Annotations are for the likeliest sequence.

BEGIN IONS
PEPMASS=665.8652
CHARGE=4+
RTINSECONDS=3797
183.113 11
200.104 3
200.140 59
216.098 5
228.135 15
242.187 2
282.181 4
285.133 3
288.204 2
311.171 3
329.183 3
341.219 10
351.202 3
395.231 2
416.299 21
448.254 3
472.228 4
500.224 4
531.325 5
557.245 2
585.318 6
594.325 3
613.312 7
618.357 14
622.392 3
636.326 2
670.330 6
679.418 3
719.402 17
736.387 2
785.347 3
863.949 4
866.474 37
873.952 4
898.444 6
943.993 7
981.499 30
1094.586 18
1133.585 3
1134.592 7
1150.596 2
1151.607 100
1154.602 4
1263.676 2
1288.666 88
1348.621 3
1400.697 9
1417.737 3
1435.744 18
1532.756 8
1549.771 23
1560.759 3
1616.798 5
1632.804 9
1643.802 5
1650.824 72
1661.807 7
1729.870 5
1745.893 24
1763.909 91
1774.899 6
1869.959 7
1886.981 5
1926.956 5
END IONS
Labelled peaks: y3^2 +AFK 183.11; y7 736.39; y10 +D[Carbamidomethyl]KN 1150.60; y11 +L 1263.68; y15^2 863.95; b2 +LK 242.19; b6 622.39; y21-H2O^2 1151.61
Best match: LKVPPSIAQFSQTLD[Carbamidomethyl]KNTAAQAFK
Reliability: 20%
Next best: LKVPPSIAQFSQTLDK[Carbamidomethyl]NTAAQAFK (10%)
Localization is not certain.
Measured neutral mass: 2659.432 Da

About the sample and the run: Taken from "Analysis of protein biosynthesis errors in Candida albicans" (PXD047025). The analysed material came from Candida albicans. The sample: strain: T0; genotype: wild type; material: cells; medium: YPD; time: exponential phase (OD 1.0-1.5). Digestion protease: trypsin. Instrument: Q Exactive.